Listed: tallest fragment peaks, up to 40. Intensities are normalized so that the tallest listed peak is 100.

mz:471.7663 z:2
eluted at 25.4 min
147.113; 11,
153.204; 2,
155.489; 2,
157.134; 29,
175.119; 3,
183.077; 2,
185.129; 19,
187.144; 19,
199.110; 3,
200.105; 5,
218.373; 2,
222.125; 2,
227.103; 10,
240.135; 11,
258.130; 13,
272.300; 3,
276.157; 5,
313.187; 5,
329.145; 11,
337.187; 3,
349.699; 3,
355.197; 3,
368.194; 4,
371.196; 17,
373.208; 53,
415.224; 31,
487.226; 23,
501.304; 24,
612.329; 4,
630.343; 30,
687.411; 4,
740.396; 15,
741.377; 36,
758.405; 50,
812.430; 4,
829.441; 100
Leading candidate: IAQEKPEK (prob. 99%)
PTMs: none; Molecular formula: C41H71N11O14; Monoisotopic mass: 941.5182 Da; Precursor mass error: -0.2 ppm; Share of listed intensity explained: 82%; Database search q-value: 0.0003; Observed mass: 941.518 Da
Peak identities: 147.113 = y1, 276.157 = y2, 373.208 = y3, 501.304 = y4, 630.343 = y5, 758.405 = y6, 829.441 = y7, 415.224 = y7^2, 185.129 = b2, 313.187 = b3, 355.197 = y3-H2O, 612.329 = y5-H2O, 740.396 = y6-H2O, 741.377 = y6-NH3, 371.196 = y6-NH3^2, 157.134 = a2, 199.110 = int. PE-CO, 200.105 = int. AQ, 227.103 = int. PE, 329.145 = int. AQE

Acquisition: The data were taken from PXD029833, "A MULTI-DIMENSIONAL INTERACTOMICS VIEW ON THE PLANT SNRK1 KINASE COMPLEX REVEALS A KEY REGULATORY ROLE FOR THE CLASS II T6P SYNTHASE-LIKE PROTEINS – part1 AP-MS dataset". Sample source (organism): Arabidopsis thaliana. Proteolysis: trypsin.